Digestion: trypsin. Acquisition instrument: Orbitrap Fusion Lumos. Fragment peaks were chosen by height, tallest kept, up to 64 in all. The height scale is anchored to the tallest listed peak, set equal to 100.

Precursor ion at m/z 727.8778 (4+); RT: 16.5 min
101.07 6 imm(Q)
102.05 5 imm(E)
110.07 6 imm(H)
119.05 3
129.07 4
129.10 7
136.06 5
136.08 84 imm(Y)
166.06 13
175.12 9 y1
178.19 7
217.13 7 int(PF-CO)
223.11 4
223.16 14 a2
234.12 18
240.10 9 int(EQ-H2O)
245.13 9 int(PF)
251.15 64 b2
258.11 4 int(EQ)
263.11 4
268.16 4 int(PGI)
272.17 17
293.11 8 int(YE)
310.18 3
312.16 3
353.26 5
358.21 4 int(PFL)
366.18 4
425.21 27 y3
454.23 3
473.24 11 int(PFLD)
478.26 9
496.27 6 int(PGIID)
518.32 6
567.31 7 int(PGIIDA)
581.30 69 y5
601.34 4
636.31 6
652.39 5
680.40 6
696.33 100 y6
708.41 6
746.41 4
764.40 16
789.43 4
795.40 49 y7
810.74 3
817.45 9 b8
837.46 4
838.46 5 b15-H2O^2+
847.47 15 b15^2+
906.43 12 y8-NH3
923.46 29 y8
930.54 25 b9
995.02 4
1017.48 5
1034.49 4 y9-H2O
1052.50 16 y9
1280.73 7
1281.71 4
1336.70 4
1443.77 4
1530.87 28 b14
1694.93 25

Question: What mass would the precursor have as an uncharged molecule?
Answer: Mass (neutral) 2907.482 Da, computed as (m/z − 1.00728) × 4.

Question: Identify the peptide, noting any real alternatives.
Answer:
#1 LHPGIIDAIKPFLDYYEQVDGVSYR (confidence 99%)

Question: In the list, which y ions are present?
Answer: y1, y3, y5, y6, y7, y8 and y9.